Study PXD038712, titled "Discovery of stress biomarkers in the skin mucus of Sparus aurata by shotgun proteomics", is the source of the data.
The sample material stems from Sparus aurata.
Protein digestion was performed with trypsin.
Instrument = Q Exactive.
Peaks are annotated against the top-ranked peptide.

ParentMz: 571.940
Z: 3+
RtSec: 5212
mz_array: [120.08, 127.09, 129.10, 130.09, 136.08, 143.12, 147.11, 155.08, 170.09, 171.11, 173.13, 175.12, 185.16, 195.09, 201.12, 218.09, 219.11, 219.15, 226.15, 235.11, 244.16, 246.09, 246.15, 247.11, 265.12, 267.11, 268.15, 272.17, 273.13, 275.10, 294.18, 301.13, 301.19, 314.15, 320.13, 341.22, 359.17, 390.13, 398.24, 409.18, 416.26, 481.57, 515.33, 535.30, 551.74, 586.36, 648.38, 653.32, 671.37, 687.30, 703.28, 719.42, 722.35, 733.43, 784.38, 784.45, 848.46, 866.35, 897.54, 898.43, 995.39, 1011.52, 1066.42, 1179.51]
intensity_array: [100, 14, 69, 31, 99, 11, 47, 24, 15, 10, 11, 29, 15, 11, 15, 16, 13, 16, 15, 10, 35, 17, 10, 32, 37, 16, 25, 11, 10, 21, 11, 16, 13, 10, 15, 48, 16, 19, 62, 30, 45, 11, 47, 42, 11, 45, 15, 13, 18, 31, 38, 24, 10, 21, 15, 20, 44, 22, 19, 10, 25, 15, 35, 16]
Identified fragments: [(127.09, "internal GP-CO"), (129.10, "y1-H2O"), (130.09, "y1-NH3"), (136.08, "immonium Y"), (147.11, "y1"), (155.08, "internal GP"), (171.11, "y3²⁺"), (195.09, "internal HG"), (226.15, "y2-H2O"), (244.16, "y2"), (268.15, "y5²⁺"), (273.13, "internal HY-CO"), (301.13, "internal HY"), (341.22, "y3"), (398.24, "y4"), (409.18, "b4"), (481.57, "y12³⁺"), (535.30, "y5"), (648.38, "y6"), (653.32, "y11²⁺"), (687.30, "b12²⁺"), (703.28, "b6"), (719.42, "y7"), (848.46, "y8"), (866.35, "b7"), (995.39, "b8"), (1011.52, "y9"), (1066.42, "b9"), (1179.51, "b10")]
Best hit: DGVHYMYEALHGPPK
P(correct): 99%
Chemical formula: C78H112N20O22S
Calculated mass: 1712.7981 Da
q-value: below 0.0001
From protein: Adenylosuccinate synthetase isozyme 2 (ADSS2, A0A671YIF1)
Residues: 280-294
Organism: Sparus aurata
Stretches of unproven order: D1-V3, Y5-M6